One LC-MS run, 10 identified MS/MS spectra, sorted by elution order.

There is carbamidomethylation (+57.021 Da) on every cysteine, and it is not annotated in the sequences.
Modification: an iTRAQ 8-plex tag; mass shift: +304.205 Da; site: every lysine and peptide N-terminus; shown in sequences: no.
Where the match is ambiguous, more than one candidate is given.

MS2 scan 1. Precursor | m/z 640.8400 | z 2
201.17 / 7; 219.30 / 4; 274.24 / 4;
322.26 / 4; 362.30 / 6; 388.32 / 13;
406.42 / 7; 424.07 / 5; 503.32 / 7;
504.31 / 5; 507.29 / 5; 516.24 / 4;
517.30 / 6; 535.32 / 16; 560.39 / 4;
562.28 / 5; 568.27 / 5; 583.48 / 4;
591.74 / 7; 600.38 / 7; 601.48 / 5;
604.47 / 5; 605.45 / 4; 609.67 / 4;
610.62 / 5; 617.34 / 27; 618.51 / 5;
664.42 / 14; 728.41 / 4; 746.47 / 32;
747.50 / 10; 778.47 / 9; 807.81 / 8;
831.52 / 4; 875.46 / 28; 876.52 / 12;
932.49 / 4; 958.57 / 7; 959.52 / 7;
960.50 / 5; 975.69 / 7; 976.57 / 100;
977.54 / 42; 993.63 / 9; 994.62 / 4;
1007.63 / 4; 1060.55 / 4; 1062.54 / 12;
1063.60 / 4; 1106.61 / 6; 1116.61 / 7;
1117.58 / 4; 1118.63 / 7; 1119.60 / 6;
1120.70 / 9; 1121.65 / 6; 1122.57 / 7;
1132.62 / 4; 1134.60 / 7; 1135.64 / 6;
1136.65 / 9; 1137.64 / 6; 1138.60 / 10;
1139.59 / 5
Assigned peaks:
- 503.32: y4
- 617.34: y5
- 746.47: y6
- 875.46: y7
- 406.42: b1
- 535.32: b2
- 664.42: b3
- 778.47: b4
- 993.63: b6
- 1106.61: b7
- 600.38: y5-NH3
- 728.41: y6-H2O
- 517.30: b2-H2O
- 976.57: b6-NH3
- 507.29: a2
- 618.51: y5 isotope
- 747.50: y6 isotope
- 876.52: y7 isotope
- 977.54: b6-NH3 isotope
- 994.62: b6 isotope
Shortlist:
1. TEENSQLR - firm
PTMs: only the fixed ones
Elemental formula: C45[13C]7H89N16[15N]O20
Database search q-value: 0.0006
Measured neutral mass: 1279.665 Da
Residues the ladder does not order: S5-Q6

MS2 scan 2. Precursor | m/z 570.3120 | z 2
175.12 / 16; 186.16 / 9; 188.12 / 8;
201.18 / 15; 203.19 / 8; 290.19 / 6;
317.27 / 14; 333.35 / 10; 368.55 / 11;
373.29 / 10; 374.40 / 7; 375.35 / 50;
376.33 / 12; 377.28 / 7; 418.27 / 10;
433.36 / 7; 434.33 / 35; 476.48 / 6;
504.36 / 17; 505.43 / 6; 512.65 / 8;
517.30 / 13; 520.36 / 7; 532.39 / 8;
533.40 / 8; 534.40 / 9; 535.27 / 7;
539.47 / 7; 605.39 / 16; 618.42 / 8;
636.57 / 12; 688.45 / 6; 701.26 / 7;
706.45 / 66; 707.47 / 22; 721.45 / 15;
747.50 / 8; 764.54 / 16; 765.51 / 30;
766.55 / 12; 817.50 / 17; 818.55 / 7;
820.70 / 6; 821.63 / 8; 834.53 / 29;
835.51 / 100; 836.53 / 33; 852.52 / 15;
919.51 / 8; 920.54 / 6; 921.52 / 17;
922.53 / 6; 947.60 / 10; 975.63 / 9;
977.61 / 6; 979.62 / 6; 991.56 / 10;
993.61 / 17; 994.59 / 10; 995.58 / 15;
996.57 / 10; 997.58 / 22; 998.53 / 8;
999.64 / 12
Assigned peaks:
- 175.12: y1
- 375.35: y3
- 504.36: y4
- 605.39: y5
- 706.45: y6
- 434.33: b1
- 636.57: b3
- 765.51: b4
- 852.52: b5
- 688.45: y6-H2O
- 517.30: b2-H2O
- 618.42: b3-H2O
- 747.50: b4-H2O
- 834.53: b5-H2O
- 947.60: b6-H2O
- 376.33: y3 isotope
- 505.43: y4 isotope
- 707.47: y6 isotope
- 766.55: b4 isotope
Shortlist:
1. ETTESIR - firm
PTMs: only the fixed ones
Elemental formula: C40[13C]7H82N13[15N]O18
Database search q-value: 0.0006
Protein match: DNA polymerase delta interacting protein 2 (Poldip2, A0A8I6A984)
Measured neutral mass: 1138.609 Da
Residues the ladder does not order: none

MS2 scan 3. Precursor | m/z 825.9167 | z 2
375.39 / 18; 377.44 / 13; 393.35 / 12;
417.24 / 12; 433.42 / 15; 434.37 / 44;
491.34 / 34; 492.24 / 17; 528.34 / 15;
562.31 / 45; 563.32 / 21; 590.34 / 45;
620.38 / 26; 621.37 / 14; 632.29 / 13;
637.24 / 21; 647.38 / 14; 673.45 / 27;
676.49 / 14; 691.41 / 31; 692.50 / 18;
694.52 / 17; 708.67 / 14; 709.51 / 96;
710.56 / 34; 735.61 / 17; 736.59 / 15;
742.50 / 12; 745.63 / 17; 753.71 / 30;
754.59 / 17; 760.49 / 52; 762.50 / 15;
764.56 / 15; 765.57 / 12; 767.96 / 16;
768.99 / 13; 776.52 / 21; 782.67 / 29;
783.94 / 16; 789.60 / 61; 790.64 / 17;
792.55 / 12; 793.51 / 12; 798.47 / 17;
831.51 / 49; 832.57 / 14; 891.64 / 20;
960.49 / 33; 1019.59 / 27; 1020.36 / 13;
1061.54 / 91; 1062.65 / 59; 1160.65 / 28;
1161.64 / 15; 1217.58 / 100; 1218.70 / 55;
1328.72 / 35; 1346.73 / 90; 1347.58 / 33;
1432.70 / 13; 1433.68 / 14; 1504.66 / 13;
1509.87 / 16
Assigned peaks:
- 417.24: y4
- 632.29: y6
- 760.49: y8
- 831.51: y9
- 960.49: y10
- 1061.54: y11
- 1160.65: y12
- 1217.58: y13
- 434.37: b1
- 491.34: b2
- 590.34: b3
- 691.41: b4
- 891.64: b6
- 1019.59: b8
- 528.34: y5-NH3
- 673.45: b4-H2O
- 562.31: a3
- 792.55: a5
- 692.50: b4 isotope
- 832.57: y9 isotope
- 1062.65: y11 isotope
- 1161.64: y12 isotope
- 1218.70: y13 isotope
Shortlist:
1. EGVTEAGASQGGQR - firm
PTMs: only the fixed ones
Elemental formula: C59[13C]7H111N22[15N]O26
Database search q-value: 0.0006
Protein match: ADP-ribosylation factor interacting protein 1 (Arfip1, A0A8I6ACN3)
Measured neutral mass: 1649.819 Da
Residues the ladder does not order: G7-A8, S9-Q10, G11-R14

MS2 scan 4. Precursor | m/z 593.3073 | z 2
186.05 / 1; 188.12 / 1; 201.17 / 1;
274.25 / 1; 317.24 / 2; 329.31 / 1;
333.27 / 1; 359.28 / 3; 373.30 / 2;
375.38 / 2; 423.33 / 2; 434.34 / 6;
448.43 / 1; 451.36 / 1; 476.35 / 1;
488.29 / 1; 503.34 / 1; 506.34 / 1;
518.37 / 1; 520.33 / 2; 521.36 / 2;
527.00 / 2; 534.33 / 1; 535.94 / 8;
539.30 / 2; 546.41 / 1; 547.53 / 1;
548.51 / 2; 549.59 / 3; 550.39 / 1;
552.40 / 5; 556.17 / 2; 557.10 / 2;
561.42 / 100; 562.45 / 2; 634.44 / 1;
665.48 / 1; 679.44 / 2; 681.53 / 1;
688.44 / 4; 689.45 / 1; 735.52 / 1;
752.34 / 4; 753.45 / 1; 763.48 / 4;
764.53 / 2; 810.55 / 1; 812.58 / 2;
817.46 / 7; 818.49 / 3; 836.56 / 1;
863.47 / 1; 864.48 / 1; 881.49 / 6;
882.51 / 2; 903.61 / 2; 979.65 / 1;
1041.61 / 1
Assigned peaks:
- 552.40: y4
- 752.34: y6
- 434.34: b1
- 521.36: b2
- 763.48: b4
- 753.45: y6 isotope
- 764.53: b4 isotope
Shortlist:
1. ESIETM(ox)R - good
PTMs: oxidation on M6
Elemental formula: C41[13C]7H84N13[15N]O18S
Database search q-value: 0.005
Measured neutral mass: 1184.600 Da
Residues the ladder does not order: T5-R7

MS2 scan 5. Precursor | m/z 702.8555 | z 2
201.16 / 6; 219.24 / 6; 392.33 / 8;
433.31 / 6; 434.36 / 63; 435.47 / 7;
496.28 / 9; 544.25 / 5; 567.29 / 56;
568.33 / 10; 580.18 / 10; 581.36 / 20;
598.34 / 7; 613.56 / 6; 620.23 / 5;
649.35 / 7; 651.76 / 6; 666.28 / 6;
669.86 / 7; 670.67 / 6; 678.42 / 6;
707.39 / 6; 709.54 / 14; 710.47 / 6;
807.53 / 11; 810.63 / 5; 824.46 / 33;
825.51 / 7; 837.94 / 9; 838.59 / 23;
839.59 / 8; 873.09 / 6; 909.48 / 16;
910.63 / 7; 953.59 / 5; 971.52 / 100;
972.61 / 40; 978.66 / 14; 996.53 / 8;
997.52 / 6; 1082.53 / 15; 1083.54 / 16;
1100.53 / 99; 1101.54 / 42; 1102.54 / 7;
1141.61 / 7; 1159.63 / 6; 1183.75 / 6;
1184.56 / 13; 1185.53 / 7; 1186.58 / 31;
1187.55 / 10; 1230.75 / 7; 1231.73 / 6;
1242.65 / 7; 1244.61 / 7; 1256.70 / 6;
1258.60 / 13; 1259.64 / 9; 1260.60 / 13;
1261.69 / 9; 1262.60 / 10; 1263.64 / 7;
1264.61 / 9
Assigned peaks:
- 496.28: y4
- 567.29: y5
- 824.46: y7
- 971.52: y8
- 434.36: b1
- 581.36: b2
- 709.54: b3
- 838.59: b4
- 909.48: b5
- 996.53: b6
- 1159.63: b7
- 1230.75: b8
- 392.33: y3-NH3
- 678.42: y6-H2O
- 953.59: y8-H2O
- 978.66: b6-H2O
- 1141.61: b7-H2O
- 435.47: b1 isotope
- 568.33: y5 isotope
- 710.47: b3 isotope
- 825.51: y7 isotope
- 839.59: b4 isotope
- 910.63: b5 isotope
- 972.61: y8 isotope
- 997.52: b6 isotope
- 1231.73: b8 isotope
Shortlist:
1. EFQEASYAR - firm
PTMs: only the fixed ones
Elemental formula: C55[13C]7H93N16[15N]O20
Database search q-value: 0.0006
Protein match: Polyhomeotic homolog 1 (Phc1, A0A8I6AHM8)
Measured neutral mass: 1403.696 Da
Residues the ladder does not order: none

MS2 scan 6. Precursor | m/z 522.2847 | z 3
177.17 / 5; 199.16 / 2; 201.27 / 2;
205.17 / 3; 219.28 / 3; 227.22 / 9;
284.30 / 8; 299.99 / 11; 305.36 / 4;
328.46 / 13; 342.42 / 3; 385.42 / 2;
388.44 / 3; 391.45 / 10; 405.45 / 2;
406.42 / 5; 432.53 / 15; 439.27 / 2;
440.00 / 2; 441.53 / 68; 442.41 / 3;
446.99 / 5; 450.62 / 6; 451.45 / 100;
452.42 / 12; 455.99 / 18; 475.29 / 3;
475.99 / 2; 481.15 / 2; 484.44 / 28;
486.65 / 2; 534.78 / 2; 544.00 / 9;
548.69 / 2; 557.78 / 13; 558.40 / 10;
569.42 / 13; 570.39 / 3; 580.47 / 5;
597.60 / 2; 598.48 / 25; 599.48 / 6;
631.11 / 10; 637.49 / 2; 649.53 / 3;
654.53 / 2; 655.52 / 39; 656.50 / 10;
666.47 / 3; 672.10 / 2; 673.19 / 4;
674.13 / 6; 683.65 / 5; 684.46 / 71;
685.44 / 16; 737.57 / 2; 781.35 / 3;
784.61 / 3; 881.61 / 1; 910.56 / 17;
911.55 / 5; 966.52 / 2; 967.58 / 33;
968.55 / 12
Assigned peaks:
- 451.45: y1
- 598.48: y2
- 299.99: y2++
- 655.52: y3
- 328.46: y3++
- 784.61: y4
- 881.61: y5
- 441.53: y5++
- 406.42: b1
- 569.42: b2
- 684.46: b3
- 781.35: b4
- 391.45: b4++
- 910.56: b5
- 455.99: b5++
- 967.58: b6
- 484.44: b6++
- 557.78: b7++
- 432.53: y5-H2O++
- 666.47: b3-H2O
- 446.99: b5-H2O++
- 475.29: b6-H2O++
- 452.42: y1 isotope
- 570.39: b2 isotope
- 599.48: y2 isotope
- 685.44: b3 isotope
- 911.55: b5 isotope
- 968.55: b6 isotope
Shortlist:
1. TYDPEGFK - firm
PTMs: only the fixed ones
Elemental formula: C58[13C]14H109N15[15N]2O21
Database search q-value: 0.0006
Protein match: Diphosphoinositol polyphosphate phosphohydrolase 3-alpha (Nudt11, D3ZYH3)
Measured neutral mass: 1563.832 Da
Residues the ladder does not order: none

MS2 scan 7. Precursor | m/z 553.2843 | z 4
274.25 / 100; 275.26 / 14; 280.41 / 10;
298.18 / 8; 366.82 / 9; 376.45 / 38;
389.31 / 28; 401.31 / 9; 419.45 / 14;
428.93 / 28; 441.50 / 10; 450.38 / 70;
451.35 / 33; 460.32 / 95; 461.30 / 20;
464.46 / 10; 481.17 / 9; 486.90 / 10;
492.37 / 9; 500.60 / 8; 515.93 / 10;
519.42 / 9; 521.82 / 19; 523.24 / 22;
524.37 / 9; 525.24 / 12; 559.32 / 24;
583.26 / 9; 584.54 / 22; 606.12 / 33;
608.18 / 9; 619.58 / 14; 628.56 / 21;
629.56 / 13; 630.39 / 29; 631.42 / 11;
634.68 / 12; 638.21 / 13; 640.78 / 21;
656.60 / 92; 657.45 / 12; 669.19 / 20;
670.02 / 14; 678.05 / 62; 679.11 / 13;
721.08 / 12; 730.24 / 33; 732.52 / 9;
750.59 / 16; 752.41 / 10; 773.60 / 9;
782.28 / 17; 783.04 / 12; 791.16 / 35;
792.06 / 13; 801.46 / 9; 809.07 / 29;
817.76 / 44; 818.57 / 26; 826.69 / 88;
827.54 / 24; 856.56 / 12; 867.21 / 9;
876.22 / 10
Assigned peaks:
- 274.25: y2
- 389.31: y3
- 460.32: y4
- 559.32: y5
- 630.39: y6
- 856.56: y8
- 428.93: y8++
- 606.12: y11++
- 656.60: y12++
- 730.24: y13++
- 376.45: b1
- 523.24: b2
- 752.41: b4
- 628.56: b8++
- 678.05: b9++
- 791.16: b11++
- 826.69: b12++
- 876.22: b13++
- 461.30: y4 isotope
- 524.37: b2 isotope
- 631.42: y6 isotope
Shortlist:
1. AM(ox)DNM(ox)TVRVPEAVADVR - firm
PTMs: oxidation on M2 and oxidation on M5
Elemental formula: C84[13C]7H156N27[15N]O31S2
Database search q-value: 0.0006
Protein match: Adrenodoxin, mitochondrial (Fdx1, P24483)
Measured neutral mass: 2209.108 Da
Residues the ladder does not order: D3-N4, V7-R8, P10-E11, V16-R17

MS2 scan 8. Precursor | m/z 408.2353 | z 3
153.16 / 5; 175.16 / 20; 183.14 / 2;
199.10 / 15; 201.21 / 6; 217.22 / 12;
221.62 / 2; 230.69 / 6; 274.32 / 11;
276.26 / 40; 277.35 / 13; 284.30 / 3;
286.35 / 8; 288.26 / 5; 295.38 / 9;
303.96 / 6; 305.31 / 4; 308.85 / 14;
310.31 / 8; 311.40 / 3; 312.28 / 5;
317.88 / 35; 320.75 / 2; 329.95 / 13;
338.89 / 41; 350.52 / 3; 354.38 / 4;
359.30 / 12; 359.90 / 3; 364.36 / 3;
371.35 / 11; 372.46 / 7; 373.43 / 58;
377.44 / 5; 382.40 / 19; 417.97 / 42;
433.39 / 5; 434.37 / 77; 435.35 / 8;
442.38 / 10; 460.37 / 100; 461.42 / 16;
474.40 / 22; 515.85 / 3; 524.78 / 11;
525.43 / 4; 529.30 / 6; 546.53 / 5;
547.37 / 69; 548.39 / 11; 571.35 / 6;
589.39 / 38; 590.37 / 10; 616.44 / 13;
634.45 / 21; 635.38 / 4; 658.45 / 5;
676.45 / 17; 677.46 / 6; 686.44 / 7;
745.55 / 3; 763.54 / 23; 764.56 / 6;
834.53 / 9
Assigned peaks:
- 175.16: y1
- 276.26: y2
- 460.37: y4
- 230.69: y4++
- 589.39: y5
- 295.38: y5++
- 676.45: y6
- 338.89: y6++
- 434.37: b1
- 547.37: b2
- 634.45: b3
- 317.88: b3++
- 763.54: b4
- 382.40: b4++
- 834.53: b5
- 417.97: b5++
- 474.40: b6++
- 524.78: b7++
- 371.35: y3-H2O
- 442.38: y4-H2O
- 571.35: y5-H2O
- 286.35: y5-H2O++
- 658.45: y6-H2O
- 329.95: y6-H2O++
- 616.44: b3-H2O
- 373.43: b4-H2O++
- 515.85: b7-H2O++
- 435.35: b1 isotope
- 461.42: y4 isotope
- 548.39: b2 isotope
- 590.37: y5 isotope
- 635.38: b3 isotope
- 677.46: y6 isotope
- 764.56: b4 isotope
Shortlist:
1. ELSEALTR - firm
PTMs: only the fixed ones
Elemental formula: C45[13C]7H91N14[15N]O18
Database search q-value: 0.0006
Protein match: Glycine--tRNA ligase (Gars1, Q5I0G4)
Measured neutral mass: 1221.684 Da
Residues the ladder does not order: none

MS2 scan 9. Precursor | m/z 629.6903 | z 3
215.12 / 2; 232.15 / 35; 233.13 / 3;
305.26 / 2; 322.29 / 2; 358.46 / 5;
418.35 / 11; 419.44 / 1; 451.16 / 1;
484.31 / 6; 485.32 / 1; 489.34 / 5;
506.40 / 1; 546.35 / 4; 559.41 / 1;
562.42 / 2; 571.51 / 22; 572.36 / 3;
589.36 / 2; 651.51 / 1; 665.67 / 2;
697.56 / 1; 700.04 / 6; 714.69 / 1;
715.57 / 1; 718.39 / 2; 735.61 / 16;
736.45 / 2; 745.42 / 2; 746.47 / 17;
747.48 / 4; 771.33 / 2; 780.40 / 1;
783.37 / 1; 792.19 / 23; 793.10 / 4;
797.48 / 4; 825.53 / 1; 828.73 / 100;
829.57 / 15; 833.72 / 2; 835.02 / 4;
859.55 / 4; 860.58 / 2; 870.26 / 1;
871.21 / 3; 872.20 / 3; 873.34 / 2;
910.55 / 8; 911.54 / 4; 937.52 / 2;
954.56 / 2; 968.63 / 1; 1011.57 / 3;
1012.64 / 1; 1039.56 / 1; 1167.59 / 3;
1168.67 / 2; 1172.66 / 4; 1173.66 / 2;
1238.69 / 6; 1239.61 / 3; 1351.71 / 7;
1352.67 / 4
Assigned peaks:
- 232.15: y2
- 358.46: y6++
- 571.51: y10++
- 700.04: y13++
- 735.61: y14++
- 418.35: b1
- 489.34: b2
- 546.35: b3
- 746.47: b5
- 859.55: b6
- 1172.66: b9
- 828.73: b13++
- 215.12: y2-NH3
- 1011.57: y9-NH3
- 419.44: b1 isotope
- 747.48: b5 isotope
- 860.58: b6 isotope
- 1012.64: y9-NH3 isotope
- 1173.66: b9 isotope
Shortlist:
1. LAGAELPTDRVIDGR - firm
PTMs: only the fixed ones
Elemental formula: C74[13C]7H139N24[15N]O26
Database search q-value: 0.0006
Protein match: Steryl-sulfatase (Sts, P15589)
Measured neutral mass: 1886.049 Da
Residues the ladder does not order: A4-E5, P7-D9, R10-D13, G14-R15

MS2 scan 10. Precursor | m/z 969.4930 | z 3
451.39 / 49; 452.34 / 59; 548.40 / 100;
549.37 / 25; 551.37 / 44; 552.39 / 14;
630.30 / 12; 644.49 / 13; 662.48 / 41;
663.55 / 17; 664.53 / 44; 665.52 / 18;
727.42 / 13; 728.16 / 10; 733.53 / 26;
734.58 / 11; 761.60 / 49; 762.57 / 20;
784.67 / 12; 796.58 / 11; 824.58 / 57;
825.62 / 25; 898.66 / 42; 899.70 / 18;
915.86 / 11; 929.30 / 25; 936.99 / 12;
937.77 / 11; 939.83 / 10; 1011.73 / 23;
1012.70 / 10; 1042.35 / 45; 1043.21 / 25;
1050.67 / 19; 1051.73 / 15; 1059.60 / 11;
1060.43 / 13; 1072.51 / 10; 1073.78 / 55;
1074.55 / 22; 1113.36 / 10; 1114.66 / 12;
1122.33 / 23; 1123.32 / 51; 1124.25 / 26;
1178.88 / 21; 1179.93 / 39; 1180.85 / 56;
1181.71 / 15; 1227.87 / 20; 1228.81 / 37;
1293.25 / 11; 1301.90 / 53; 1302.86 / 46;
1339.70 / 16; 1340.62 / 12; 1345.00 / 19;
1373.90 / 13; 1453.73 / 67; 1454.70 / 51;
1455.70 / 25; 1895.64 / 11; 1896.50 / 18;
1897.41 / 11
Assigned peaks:
- 451.39: y1
- 548.40: y2
- 662.48: y3
- 761.60: y4
- 898.66: y5
- 1011.73: y6
- 784.67: y11++
- 929.30: y13++
- 1042.35: y15++
- 1122.33: y16++
- 1178.88: y17++
- 452.34: b1
- 551.37: b2
- 664.53: b3
- 824.58: b4
- 1050.67: b6
- 1339.70: b8
- 1453.73: b9
- 1073.78: b15++
- 1123.32: b16++
- 1179.93: b17++
- 1228.81: b18++
- 644.49: y3-H2O
- 796.58: a4
- 727.42: y10++ or b9++
- 549.37: y2 isotope
- 552.39: b2 isotope
- 663.55: y3 isotope
- 665.52: b3 isotope
- 762.57: y4 isotope
- 825.62: b4 isotope
- 899.70: y5 isotope
- 1012.70: y6 isotope
- 1051.73: b6 isotope
- 1340.62: b8 isotope
- 1454.70: b9 isotope
Shortlist:
1. FVLCPECENPETDLHVNPK - firm
PTMs: only the fixed ones
Elemental formula: C113[13C]14H200N32[15N]2O39S2
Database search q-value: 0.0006
Protein match: Eukaryotic translation initiation factor 5 (Eif5, Q07205)
Measured neutral mass: 2905.457 Da
Residues the ladder does not order: P5-E6, C7-E8, P10-D13

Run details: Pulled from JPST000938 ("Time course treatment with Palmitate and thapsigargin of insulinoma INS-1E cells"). This sample is of Rattus rattus origin. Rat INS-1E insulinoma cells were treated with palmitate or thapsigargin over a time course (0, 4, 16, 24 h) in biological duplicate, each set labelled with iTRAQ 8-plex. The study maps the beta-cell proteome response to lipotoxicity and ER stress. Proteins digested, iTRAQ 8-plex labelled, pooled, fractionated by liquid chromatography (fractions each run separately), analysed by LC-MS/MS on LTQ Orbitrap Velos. Recorded for this sample: material: INS-1E insulinoma cells; strain: INS-1E. Proteins were proteolysed with trypsin. Fragmentation by CID; spectra measured on LTQ Orbitrap Velos. Fragment masses are of low resolution, good to about 0.5 m/z.